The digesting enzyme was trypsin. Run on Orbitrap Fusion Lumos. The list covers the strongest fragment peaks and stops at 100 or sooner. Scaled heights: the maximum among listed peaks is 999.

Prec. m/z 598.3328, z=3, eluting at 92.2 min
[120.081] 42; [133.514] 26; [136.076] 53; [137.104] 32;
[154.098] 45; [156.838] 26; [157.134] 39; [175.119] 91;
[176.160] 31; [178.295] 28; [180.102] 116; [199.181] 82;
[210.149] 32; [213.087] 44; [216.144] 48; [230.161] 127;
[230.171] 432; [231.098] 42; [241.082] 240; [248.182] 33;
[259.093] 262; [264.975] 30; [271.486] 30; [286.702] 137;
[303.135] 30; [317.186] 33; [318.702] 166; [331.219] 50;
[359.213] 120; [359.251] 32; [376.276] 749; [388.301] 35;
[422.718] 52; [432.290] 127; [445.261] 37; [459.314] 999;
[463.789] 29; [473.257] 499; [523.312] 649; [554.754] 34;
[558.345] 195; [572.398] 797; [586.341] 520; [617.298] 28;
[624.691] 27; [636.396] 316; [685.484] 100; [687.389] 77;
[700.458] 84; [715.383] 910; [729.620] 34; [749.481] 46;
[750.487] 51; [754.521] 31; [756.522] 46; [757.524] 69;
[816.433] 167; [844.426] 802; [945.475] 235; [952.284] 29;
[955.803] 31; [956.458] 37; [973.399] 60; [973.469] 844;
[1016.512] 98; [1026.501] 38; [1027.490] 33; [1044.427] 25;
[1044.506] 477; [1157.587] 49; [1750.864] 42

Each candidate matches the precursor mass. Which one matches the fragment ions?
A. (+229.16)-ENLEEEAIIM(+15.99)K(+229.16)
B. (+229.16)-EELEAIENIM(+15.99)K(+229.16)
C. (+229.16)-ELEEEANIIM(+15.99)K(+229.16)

Result: A, (+229.16)-ENLEEEAIIM(+15.99)K(+229.16).

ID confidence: almost certain
Assigned peaks:
y1	376.276
y2	523.312
y3	636.396
y3^2	318.702
y4	749.481
b1	359.213
b2	473.257
b3	586.341
b4	715.383
b5	844.426
b6	973.469
b7	1044.506
b8	1157.587
y1-17	359.251
y2-64	459.314
y3-64	572.398
y3-64^2	286.702
y4-64	685.484
y5-64	756.522
b7-18	1026.501
a1	331.219
a2	445.261
a3	558.345
a4	687.389
a5	816.433
a6	945.475
a7	1016.512
internal EE-28	231.098
internal EE-18	241.082
internal EE	259.093
intact tag	230.171